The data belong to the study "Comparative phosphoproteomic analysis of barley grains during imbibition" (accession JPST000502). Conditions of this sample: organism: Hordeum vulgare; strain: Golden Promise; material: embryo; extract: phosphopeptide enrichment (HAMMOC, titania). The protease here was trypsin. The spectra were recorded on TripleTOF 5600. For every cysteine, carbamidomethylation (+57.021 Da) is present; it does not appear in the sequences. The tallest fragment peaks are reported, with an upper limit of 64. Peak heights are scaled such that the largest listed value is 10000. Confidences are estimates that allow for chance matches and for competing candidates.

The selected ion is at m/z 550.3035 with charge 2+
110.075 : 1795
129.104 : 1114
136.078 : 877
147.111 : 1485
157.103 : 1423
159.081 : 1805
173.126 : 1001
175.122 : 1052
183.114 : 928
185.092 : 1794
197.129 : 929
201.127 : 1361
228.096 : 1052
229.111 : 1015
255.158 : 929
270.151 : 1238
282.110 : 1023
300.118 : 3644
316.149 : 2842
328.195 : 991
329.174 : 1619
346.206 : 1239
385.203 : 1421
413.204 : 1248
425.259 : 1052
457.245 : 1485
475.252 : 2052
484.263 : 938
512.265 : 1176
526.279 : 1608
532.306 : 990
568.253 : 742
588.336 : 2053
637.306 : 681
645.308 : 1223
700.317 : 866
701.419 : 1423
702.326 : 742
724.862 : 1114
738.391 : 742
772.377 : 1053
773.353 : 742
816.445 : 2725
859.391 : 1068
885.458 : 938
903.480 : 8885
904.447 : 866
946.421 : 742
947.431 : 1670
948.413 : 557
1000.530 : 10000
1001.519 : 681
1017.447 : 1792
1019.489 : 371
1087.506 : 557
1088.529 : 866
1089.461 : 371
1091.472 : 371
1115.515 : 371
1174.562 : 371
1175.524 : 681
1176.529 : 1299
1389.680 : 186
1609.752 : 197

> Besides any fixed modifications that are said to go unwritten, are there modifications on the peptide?
No, there is none to report.

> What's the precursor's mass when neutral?
First m/z − 1.00728, then × 2: 1098.592 Da.

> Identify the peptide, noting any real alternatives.
VPSDLLEQAK
Est. probability: 0.99

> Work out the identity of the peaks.
129.104 y1-18 | 147.111 y1 | 197.129 b2 | 201.127 y2-17 | 282.110 int. PSD-18 | 300.118 int. PSD | 316.149 int. SDL | 328.195 y3-18 | 346.206 y3 | 413.204 int. PSDL | 457.245 y4-18 | 475.252 y4 | 512.265 b5 | 588.336 y5 | 701.419 y6 | 816.445 y7 | 885.458 y8-18 | 903.480 y8 | 1000.530 y9

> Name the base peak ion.
Peak m/z 1000.530 -> y9: the last 9 residues (PSDLLEQAK), charge 1+.

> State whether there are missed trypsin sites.
None present.

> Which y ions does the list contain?
y1, y3, y4, y5, y6, y7, y8 and y9.

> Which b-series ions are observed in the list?
b2 and b5.